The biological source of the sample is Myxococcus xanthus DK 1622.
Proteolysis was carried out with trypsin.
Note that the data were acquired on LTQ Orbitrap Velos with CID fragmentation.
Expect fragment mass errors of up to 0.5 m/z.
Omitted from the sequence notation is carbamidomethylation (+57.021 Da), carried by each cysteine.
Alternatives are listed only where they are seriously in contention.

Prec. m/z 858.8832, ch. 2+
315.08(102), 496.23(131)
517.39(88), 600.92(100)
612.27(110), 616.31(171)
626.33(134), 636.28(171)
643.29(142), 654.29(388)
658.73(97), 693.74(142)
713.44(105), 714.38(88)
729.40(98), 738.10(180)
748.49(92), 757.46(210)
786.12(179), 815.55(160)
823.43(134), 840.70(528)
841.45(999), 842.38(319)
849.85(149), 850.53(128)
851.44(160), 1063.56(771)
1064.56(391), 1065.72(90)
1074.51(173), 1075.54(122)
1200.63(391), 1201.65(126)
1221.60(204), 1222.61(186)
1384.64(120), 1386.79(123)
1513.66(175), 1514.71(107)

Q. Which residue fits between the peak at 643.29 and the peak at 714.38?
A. A difference of 71.09 is observed; it matches alanine (A), residue mass 71.04.

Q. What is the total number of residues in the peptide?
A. 16 residues in total.

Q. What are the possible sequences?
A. GSVSADHPDHAFYEGK - 0.99

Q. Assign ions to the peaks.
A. 496.23 = y4 | 643.29 = y5 | 714.38 = y6 | 851.44 = y7 | 1063.56 = y9 | 1200.63 = y10 | 600.92 = y10++ | 1386.79 = y12 | 517.39 = b6 | 654.29 = b7 | 1074.51 = b11 | 1221.60 = b12 | 1384.64 = b13 | 1513.66 = b14 | 757.46 = b14++ | 636.28 = b7-H2O | 626.33 = a7 or y5-NH3 | 849.85 = parent-H2O++ | 1064.56 = y9 iso1 | 1075.54 = b11 iso1 | 1201.65 = y10 iso1 | 1222.61 = b12 iso1 | 1514.71 = b14 iso1

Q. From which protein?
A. Acyl-CoA dehydrogenase (MXAN_4671, Q1D3D6), residues 559 to 574.

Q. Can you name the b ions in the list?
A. b6, b7, b11, b12, b13 and b14.

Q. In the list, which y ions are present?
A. y4, y5, y6, y7, y9, y10 and y12.